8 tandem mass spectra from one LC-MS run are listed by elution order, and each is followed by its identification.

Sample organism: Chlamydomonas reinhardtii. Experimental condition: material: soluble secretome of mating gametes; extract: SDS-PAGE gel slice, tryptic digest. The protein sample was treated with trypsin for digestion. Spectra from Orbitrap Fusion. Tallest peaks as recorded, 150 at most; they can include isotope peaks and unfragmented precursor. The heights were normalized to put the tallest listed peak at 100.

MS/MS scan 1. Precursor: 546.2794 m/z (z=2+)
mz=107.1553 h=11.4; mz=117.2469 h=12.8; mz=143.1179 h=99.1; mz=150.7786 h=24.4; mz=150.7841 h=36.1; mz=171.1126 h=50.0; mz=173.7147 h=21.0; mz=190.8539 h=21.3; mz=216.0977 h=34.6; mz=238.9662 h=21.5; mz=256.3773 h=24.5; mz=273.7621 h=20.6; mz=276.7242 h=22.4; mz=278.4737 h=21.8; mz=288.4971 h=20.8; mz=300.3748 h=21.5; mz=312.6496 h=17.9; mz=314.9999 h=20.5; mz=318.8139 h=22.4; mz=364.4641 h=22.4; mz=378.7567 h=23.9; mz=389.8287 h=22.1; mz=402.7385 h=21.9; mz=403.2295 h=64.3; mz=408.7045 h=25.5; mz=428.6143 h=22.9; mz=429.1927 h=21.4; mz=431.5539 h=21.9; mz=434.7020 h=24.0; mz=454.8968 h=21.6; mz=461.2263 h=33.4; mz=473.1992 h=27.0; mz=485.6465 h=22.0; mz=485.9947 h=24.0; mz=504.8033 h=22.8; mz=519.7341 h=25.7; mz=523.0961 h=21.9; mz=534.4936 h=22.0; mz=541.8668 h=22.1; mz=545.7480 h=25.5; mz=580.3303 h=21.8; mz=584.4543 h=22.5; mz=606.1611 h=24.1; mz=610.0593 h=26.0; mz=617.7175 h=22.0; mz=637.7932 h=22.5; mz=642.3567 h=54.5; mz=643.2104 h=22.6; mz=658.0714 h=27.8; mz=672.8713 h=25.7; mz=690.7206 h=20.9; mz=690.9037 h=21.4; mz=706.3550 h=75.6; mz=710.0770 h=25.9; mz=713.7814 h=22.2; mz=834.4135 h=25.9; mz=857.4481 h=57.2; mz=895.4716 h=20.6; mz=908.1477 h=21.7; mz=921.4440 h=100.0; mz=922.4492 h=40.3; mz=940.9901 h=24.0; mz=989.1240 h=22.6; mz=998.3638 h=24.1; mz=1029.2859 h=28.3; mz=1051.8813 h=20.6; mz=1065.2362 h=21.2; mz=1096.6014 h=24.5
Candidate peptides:
  AVSQGM(ox)VGQAK [0.90]
From protein: RuvB-like helicase (CHLRE_10g442700v5, A8II71); Neutral mass: 1090.544 Da
Matched peaks:
143.1179  a2
171.1126  b2
403.2295  y4
461.2263  y9++
642.3567  y7-CH4SO
706.3550  y7
834.4135  y8
857.4481  y9-CH4SO
921.4440  y9
922.4492  y9 M+1

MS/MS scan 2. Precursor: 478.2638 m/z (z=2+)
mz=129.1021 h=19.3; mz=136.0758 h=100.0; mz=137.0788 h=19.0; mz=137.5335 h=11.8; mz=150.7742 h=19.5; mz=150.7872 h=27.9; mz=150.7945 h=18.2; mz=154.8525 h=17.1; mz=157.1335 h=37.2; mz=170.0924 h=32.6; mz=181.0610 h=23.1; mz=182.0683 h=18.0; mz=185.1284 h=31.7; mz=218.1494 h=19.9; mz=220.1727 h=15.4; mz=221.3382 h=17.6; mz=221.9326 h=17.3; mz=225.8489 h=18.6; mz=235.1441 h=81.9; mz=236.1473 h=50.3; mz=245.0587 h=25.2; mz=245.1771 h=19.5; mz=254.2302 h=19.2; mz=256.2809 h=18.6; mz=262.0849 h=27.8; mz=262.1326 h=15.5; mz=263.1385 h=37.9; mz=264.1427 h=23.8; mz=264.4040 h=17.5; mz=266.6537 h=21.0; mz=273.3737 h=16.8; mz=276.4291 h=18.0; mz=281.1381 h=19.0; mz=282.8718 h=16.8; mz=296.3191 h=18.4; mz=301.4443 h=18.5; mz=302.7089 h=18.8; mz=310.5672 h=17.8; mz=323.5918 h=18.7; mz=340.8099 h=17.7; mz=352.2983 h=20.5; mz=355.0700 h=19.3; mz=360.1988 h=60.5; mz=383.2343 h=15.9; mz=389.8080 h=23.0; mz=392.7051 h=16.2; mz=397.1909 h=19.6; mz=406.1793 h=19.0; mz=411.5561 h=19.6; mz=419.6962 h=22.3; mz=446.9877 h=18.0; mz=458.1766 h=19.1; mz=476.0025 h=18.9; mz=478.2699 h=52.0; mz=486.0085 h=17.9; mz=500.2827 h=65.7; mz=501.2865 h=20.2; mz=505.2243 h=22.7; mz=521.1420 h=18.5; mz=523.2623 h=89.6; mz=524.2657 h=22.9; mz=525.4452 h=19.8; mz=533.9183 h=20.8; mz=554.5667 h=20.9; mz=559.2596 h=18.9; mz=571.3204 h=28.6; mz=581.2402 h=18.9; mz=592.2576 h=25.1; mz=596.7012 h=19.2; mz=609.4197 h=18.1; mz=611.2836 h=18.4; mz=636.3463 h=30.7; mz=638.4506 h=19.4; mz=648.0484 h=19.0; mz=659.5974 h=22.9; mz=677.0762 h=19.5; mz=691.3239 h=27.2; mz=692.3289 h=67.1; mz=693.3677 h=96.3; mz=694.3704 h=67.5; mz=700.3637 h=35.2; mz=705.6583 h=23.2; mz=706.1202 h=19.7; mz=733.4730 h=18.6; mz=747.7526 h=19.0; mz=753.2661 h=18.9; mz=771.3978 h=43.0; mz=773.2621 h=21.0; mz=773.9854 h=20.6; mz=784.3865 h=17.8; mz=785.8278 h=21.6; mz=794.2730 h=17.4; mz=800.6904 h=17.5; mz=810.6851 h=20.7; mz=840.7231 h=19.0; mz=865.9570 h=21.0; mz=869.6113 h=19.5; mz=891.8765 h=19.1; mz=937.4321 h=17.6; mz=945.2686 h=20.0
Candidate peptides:
  LAAEAPGGAAK [0.90]
From protein: Fe/B12 periplasmic-binding domain-containing protein (CHLRE_06g278168v5, A0A2K3DP07); Neutral mass: 954.513 Da
Matched peaks:
129.1021  y1-H2O
157.1335  a2
185.1284  b2
218.1494  y2
500.2827  y6
501.2865  y6 M+1
571.3204  y7
700.3637  y8
771.3978  y9
Likely interfering peptide: NM(ox)GLYGQR, charge 2, m/z 477.73; its peaks: b2 262.0849, y3 360.1988, y4 523.2623, y5 636.3463, y6 693.3677

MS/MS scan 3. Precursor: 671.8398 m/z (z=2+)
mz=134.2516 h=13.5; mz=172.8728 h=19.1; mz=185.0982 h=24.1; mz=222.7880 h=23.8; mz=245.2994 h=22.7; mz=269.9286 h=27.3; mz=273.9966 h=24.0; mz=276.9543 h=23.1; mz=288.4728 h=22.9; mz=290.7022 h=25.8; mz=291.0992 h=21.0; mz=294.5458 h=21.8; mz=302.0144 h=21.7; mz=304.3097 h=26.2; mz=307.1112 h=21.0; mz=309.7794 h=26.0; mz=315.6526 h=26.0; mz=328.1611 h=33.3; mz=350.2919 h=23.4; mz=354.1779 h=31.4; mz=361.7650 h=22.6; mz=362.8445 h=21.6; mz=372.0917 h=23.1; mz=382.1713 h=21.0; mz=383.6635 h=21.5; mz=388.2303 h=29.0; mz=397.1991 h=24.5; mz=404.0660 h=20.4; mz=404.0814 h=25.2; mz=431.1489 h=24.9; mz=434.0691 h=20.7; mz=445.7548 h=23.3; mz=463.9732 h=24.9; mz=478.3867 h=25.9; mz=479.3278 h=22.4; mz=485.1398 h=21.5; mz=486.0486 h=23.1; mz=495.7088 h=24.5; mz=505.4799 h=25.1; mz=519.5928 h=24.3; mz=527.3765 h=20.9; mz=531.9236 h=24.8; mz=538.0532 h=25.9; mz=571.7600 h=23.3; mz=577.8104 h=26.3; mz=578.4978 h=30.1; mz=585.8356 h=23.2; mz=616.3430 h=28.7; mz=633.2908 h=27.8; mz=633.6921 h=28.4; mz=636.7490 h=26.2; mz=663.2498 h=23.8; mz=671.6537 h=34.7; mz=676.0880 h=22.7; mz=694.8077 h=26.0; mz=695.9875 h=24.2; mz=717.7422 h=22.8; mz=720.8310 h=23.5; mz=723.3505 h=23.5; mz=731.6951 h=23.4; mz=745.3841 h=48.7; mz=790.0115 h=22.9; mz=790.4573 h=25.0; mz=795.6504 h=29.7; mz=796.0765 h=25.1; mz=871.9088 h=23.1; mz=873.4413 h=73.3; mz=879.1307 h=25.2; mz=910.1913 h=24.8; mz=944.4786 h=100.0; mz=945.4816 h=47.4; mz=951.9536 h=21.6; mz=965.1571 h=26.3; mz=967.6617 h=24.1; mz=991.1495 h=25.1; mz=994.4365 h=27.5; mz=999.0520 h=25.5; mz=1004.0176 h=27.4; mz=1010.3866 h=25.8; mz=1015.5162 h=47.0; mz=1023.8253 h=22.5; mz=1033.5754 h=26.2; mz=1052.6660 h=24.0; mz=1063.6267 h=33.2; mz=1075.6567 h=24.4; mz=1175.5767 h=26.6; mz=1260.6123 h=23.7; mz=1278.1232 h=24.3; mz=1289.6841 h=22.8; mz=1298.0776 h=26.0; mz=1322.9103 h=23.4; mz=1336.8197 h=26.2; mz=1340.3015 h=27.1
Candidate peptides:
  AAANAAQEEVAAAR [0.90]
From protein: Uncharacterized protein (CHLRE_12g525150v5, A0A2K3D4C3); Neutral mass: 1341.665 Da
Matched peaks:
328.1611  b4
382.1713  b5-NH3
388.2303  y4
616.3430  y6
745.3841  y7
873.4413  y8
944.4786  y9
945.4816  y9 M+1
1015.5162  y10

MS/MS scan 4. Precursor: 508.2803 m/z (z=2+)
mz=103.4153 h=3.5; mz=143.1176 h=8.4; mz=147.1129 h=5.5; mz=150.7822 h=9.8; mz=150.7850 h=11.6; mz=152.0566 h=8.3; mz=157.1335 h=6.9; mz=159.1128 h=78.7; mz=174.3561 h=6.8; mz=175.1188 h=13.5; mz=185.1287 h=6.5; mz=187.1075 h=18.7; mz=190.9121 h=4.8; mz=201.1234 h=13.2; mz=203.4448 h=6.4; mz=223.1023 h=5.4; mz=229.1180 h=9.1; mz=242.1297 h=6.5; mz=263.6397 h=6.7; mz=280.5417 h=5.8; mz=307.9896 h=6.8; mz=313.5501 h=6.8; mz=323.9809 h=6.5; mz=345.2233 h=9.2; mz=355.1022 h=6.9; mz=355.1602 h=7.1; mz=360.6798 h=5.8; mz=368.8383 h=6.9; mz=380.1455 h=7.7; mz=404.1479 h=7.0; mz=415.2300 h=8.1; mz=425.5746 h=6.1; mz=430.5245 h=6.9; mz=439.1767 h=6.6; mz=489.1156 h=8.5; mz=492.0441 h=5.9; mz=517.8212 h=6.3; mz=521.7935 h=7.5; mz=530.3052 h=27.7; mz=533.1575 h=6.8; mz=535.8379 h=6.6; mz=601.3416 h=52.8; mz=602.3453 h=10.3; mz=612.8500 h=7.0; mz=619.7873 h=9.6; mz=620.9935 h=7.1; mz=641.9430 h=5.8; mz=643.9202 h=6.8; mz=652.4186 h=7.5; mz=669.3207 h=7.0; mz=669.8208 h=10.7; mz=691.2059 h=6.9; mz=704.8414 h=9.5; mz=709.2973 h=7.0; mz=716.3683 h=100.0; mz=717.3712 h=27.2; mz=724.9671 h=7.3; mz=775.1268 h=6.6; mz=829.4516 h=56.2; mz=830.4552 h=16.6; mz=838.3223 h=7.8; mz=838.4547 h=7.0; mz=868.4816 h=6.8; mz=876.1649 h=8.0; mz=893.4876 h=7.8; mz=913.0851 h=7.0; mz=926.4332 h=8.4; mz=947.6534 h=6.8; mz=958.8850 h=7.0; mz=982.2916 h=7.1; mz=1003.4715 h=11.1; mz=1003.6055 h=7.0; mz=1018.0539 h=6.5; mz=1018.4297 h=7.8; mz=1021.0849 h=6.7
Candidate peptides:
  SVIDAGQVAR [0.99]
Neutral mass: 1014.546 Da
Matched peaks:
159.1128  a2
175.1188  y1
187.1075  b2
201.1234  int ID-CO
229.1180  int ID
345.2233  y3
415.2300  y8++
530.3052  y5
601.3416  y6
602.3453  y6 M+1
716.3683  y7
717.3712  y7 M+1
829.4516  y8
830.4552  y8 M+1

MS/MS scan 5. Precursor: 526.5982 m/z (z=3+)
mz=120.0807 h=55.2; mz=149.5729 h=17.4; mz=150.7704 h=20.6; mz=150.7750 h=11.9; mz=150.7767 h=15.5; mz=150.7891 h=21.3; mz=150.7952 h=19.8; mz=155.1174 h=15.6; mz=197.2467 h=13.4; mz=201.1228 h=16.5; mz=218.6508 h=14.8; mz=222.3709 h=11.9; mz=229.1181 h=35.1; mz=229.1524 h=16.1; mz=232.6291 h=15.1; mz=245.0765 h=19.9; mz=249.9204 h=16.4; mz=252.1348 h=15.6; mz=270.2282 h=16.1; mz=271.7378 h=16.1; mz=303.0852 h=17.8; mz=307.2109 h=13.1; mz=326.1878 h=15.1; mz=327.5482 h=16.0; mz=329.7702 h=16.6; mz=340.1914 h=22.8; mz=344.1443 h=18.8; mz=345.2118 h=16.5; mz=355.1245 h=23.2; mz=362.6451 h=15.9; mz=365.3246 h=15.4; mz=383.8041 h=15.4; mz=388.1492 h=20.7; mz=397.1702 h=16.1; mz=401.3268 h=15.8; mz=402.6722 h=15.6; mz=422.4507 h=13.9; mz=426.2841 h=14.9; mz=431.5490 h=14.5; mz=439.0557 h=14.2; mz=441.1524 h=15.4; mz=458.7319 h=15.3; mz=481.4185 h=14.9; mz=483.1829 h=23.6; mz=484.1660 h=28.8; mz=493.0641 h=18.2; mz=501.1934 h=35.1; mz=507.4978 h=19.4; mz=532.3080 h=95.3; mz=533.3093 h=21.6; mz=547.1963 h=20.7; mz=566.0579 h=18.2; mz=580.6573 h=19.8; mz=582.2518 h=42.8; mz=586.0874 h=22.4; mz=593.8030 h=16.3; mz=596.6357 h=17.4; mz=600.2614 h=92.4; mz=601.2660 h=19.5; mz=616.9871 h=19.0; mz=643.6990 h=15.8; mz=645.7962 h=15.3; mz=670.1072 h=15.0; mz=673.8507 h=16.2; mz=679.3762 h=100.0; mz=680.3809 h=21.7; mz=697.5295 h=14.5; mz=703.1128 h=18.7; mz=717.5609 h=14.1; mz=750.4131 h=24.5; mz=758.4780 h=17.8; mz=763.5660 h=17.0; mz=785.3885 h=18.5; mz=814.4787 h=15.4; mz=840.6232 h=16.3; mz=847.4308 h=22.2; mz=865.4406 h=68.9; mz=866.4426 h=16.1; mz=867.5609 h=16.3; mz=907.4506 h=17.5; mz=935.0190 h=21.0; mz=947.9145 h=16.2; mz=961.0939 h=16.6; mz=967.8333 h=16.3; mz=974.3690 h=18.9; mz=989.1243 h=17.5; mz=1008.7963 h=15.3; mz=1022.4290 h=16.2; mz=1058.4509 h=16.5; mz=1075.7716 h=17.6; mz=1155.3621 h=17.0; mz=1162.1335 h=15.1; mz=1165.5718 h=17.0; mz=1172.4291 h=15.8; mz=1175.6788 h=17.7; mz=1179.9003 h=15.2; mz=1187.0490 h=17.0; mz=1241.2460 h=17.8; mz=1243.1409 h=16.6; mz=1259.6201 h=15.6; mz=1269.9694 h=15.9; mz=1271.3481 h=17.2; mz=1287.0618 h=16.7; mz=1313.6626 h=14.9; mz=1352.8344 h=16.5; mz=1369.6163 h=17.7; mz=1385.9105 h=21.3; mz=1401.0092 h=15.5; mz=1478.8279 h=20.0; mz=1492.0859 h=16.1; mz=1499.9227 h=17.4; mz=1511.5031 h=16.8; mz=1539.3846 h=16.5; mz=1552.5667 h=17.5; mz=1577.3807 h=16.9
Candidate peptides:
  QQDEVIDAFGNTIK [0.90]
From protein: Elongation factor 3 (CHLRE_04g222700v5, A8ISZ1); Neutral mass: 1576.773 Da
Matched peaks:
120.0807  imm(F)
340.1914  y6++
344.1443  int DEV
355.1245  b3-NH3
483.1829  b4-H2O
484.1660  b4-NH3
501.1934  b4
532.3080  y5
533.3093  y5 M+1
582.2518  b5-H2O
600.2614  b5
601.2660  b5 M+1
679.3762  y6
680.3809  y6 M+1
750.4131  y7
847.4308  y8-H2O
865.4406  y8
866.4426  y8 M+1

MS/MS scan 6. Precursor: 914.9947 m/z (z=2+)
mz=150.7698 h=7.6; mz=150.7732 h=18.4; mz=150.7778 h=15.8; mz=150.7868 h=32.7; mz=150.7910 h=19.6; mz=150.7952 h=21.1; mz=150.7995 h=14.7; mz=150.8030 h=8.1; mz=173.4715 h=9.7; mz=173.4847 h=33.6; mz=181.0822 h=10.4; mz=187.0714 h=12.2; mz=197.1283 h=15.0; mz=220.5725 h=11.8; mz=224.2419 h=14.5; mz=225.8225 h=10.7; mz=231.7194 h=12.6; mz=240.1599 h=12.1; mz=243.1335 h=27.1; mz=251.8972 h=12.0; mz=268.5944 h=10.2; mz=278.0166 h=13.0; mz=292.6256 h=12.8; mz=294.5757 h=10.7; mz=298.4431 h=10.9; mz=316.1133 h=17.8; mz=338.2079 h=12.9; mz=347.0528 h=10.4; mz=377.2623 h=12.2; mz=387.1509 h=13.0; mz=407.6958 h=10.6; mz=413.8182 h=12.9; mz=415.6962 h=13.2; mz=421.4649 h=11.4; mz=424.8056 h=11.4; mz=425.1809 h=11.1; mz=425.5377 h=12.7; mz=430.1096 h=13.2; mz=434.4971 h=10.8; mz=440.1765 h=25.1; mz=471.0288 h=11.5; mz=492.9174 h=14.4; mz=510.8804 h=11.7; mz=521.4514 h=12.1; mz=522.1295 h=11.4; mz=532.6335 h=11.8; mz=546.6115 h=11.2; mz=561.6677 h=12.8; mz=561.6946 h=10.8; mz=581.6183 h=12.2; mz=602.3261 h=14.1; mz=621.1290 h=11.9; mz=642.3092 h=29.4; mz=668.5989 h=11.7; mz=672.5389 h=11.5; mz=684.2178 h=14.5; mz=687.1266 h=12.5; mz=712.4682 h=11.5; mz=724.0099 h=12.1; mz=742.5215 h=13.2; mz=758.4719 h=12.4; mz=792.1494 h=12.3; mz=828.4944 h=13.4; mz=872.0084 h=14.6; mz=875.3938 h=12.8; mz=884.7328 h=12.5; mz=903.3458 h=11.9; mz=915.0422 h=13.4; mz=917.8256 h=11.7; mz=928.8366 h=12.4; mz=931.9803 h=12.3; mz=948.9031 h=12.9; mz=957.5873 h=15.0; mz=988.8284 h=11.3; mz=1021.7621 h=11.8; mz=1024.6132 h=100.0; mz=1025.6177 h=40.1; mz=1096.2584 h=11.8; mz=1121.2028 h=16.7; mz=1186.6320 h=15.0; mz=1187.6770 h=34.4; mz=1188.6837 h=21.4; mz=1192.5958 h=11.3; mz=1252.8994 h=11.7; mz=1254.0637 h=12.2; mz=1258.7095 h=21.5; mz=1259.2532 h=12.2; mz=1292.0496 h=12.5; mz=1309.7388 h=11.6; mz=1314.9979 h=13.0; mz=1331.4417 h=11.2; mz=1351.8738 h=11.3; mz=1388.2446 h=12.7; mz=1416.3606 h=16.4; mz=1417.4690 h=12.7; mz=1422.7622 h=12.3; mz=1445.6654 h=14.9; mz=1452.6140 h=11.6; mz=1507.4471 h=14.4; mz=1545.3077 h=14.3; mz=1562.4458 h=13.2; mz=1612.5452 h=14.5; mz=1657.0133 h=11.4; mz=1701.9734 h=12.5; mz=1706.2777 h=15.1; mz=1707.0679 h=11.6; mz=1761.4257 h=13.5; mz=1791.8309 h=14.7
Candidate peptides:
  IEADAAAYPVLLGNGNLK [0.90]
From protein: Aminopeptidase N (CHLRE_17g736650v5, A0A2K3CRF7); Neutral mass: 1827.975 Da
Matched peaks:
243.1335  b2
602.3261  y6
642.3092  b7
828.4944  y8
1024.6132  y10
1025.6177  y10 M+1
1187.6770  y11
1188.6837  y11 M+1
1258.7095  y12

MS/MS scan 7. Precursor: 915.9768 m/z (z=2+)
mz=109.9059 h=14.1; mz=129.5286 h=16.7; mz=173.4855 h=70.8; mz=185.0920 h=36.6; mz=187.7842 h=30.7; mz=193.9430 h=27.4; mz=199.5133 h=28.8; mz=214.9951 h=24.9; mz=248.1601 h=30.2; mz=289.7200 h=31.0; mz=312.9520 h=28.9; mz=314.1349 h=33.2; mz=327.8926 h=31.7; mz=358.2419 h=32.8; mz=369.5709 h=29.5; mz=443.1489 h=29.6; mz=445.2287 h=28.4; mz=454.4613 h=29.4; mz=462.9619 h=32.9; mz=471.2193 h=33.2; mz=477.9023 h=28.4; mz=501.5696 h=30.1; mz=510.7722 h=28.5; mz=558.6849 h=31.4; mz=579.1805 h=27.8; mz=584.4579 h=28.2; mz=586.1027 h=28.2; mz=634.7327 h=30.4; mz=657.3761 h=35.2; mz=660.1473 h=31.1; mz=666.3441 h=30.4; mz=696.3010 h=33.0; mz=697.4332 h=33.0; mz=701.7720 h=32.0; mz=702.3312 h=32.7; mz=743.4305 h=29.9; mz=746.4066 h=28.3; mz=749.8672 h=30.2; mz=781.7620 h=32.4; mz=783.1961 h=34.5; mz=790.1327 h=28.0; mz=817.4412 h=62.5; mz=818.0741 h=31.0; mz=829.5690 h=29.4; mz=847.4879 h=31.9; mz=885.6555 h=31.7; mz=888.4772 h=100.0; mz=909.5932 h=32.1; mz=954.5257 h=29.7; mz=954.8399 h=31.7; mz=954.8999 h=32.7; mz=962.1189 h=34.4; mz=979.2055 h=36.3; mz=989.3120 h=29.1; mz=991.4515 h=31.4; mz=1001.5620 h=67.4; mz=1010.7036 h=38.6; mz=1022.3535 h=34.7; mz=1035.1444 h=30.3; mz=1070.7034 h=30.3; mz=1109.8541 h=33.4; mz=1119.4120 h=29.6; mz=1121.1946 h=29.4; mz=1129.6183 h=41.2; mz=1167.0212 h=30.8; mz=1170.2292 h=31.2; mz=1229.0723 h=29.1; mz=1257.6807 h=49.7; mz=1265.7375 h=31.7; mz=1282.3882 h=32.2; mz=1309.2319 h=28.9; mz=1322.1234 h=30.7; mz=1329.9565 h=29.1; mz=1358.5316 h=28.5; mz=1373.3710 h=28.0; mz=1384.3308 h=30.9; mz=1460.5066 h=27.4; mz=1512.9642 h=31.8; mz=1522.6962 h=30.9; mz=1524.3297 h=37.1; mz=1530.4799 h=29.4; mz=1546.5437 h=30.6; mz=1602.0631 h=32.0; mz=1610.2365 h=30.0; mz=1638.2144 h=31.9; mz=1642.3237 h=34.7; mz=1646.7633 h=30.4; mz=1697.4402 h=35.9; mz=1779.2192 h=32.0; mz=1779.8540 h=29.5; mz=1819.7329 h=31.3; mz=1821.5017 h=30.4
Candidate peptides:
  TTELEQQIAAAQEAVTK [0.99]
From protein: Glycine--tRNA ligase (CHLRE_05g233800v5, A0A2K3DRT1); Neutral mass: 1829.939 Da
Matched peaks:
185.0920  b2-H2O
248.1601  y2
314.1349  b3-H2O
445.2287  b4
702.3312  b6
746.4066  y7
817.4412  y8
888.4772  y9
1001.5620  y10
1129.6183  y11
1257.6807  y12

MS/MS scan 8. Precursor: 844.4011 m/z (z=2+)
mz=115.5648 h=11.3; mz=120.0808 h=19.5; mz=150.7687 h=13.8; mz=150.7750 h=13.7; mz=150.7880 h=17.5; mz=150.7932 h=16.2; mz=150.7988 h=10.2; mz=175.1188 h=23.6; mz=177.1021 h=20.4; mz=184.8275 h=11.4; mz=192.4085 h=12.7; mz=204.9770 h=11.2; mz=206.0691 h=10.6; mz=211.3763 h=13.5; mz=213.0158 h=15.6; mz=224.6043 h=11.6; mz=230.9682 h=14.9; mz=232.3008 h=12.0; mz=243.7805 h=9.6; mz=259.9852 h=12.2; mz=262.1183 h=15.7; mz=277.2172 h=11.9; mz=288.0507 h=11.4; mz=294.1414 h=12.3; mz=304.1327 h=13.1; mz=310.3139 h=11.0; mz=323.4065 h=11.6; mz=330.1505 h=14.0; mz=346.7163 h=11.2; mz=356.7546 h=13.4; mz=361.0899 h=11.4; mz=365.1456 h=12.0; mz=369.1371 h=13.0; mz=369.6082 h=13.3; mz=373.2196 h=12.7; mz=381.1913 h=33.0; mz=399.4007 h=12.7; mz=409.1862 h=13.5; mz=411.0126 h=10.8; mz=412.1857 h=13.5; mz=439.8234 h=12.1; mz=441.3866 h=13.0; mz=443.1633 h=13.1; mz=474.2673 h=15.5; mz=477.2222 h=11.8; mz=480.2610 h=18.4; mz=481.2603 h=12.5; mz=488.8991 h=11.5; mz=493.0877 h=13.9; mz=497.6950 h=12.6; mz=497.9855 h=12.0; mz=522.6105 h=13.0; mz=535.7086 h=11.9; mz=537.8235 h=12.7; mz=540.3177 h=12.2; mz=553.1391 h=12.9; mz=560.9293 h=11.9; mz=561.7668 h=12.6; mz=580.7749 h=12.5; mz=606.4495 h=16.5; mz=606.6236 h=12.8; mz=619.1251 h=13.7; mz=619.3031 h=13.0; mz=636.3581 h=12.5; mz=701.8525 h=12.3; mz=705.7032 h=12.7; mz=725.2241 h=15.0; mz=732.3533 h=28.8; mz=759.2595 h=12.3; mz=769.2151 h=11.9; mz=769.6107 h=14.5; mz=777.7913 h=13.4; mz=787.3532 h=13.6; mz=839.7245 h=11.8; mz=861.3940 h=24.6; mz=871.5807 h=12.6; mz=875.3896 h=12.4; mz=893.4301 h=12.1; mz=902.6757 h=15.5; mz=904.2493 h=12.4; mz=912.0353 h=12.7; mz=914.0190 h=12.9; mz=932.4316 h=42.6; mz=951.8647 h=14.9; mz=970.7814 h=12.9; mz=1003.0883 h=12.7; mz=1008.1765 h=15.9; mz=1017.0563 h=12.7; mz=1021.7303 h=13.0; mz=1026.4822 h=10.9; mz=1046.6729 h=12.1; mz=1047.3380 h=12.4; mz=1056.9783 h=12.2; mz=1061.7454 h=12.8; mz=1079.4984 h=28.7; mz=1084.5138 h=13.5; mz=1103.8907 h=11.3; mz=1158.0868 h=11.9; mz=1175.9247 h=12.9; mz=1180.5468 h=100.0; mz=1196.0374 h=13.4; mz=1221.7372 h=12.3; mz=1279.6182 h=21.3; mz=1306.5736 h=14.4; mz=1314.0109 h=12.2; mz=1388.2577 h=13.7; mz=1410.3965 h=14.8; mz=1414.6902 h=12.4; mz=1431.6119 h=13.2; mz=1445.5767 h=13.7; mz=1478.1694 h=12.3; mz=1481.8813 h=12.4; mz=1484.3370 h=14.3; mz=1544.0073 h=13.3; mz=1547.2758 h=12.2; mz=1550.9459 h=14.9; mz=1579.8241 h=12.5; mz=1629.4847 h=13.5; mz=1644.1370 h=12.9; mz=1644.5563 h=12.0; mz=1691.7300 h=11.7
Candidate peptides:
  GFGFVTFAEEEAVER [0.99]
From protein: RRM domain-containing protein (CHLRE_07g330300v5, A0A2K3DJU4); Neutral mass: 1686.788 Da
Matched peaks:
120.0808  imm(F)
175.1188  y1
177.1021  a2
262.1183  b3
381.1913  a4
409.1862  b4
474.2673  y4
732.3533  y6
861.3940  y7
932.4316  y8
1079.4984  y9
1180.5468  y10
1279.6182  y11